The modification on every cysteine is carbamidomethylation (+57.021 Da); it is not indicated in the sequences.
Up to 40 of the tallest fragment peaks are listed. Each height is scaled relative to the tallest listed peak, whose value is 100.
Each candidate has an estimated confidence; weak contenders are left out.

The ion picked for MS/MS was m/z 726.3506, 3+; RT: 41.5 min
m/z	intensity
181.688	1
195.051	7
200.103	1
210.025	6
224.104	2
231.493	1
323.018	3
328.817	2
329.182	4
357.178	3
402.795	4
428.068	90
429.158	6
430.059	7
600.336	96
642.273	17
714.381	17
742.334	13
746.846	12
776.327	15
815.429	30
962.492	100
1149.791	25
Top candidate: ETDTNVDIAGAQFTNPGVEAK (tentative)
Assignments: 962.492 [y9], 600.336 [y6], 815.429 [y8], 642.273 [b6-18], 714.381 [y7], 429.158 [b4-18], 329.182 [y3-18], 357.178 [DIAG internal], 200.103 [AQ internal]

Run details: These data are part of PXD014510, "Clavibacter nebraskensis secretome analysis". The origin of the sample is Clavibacter nebraskensis NCPPB 2581. Secretomes of a highly aggressive and a weakly aggressive Clavibacter nebraskensis strain were compared after growth in host (corn) and non-host (tomato) xylem sap. The design crosses two strains with two xylem sap media, with biological replicates, analysed by bottom-up proteomics. Protease for the digest: trypsin. Data were collected on Q Exactive.